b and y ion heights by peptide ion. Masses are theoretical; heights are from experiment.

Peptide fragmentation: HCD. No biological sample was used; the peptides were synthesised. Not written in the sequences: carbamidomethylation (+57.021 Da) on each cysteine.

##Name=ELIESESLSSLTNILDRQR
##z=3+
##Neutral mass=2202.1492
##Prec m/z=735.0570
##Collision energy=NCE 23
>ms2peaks
243.134:0.33 (b(2)+)
356.218:0.07 (b(3)+)
459.279:0.02 (y(3)+)
485.261:0.04 (b(4)+)
564.828:0.01 (y(9)++)
572.293:0.01 (b(5)+)
608.344:0.05 (y(10)++)
651.860:0.18 (y(11)++)
701.335:0.01 (b(6)+)
708.402:0.11 (y(12)++)
751.918:0.35 (y(13)++)
816.439:0.30 (y(14)++)
859.955:0.94 (y(15)++)
924.477:1.00 (y(16)++)
981.019:0.50 (y(17)++)

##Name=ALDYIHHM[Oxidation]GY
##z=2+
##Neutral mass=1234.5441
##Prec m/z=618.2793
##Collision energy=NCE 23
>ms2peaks
182.081:0.09 (y(1)+)
185.128:0.39 (b(2)+)
239.103:0.04 (y(2)+)
300.155:0.46 (b(3)+)
386.138:0.21 (y(3)+)
387.174:0.04 (y(6)++)
425.714:0.03 (b(7)++)
463.219:0.37 (b(4)+)
468.705:0.26 (y(7)++)
499.232:0.56 (b(8)++)
523.197:0.39 (y(4)+)
526.219:1.00 (y(8)++)
527.742:0.54 (b(9)++)
576.303:0.18 (b(5)+)
582.761:0.40 (y(9)++)
660.256:0.82 (y(5)+)
713.362:0.25 (b(6)+)
773.340:0.42 (y(6)+)
850.421:0.29 (b(7)+)
936.403:0.34 (y(7)+)
997.456:0.03 (b(8)+)
1051.430:0.98 (y(8)+)

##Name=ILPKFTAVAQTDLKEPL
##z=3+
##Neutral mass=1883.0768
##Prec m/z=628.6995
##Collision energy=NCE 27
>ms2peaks
132.102:0.44 (y(1)+)
227.175:0.50 (b(2)+)
229.155:1.00 (y(2)+)
358.197:0.12 (y(3)+)
386.242:0.03 (b(7)++)
408.229:0.09 (y(7)++)
435.776:0.09 (b(8)++)
471.295:0.09 (b(9)++)
557.311:0.03 (y(10)++)
599.392:0.21 (b(5)+)
714.403:0.21 (y(6)+)
771.476:0.24 (b(7)+)
815.451:0.32 (y(7)+)
828.472:0.26 (b(15)++)
829.462:0.29 (y(15)++)
870.545:0.24 (b(8)+)
941.582:0.21 (b(9)+)
943.509:0.06 (y(8)+)
1014.547:0.09 (y(9)+)

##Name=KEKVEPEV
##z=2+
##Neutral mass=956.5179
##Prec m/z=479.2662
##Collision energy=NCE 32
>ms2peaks
118.086:0.46 (y(1)+)
247.129:0.12 (y(2)+)
258.145:0.16 (b(2)+)
344.182:1.00 (y(3)+)
356.205:0.20 (b(6)++)
386.240:0.11 (b(3)+)
420.727:0.56 (b(7)++)
485.308:0.10 (b(4)+)
614.351:0.72 (b(5)+)
700.388:0.21 (y(6)+)
711.404:0.14 (b(6)+)
829.430:0.30 (y(7)+)
840.446:0.51 (b(7)+)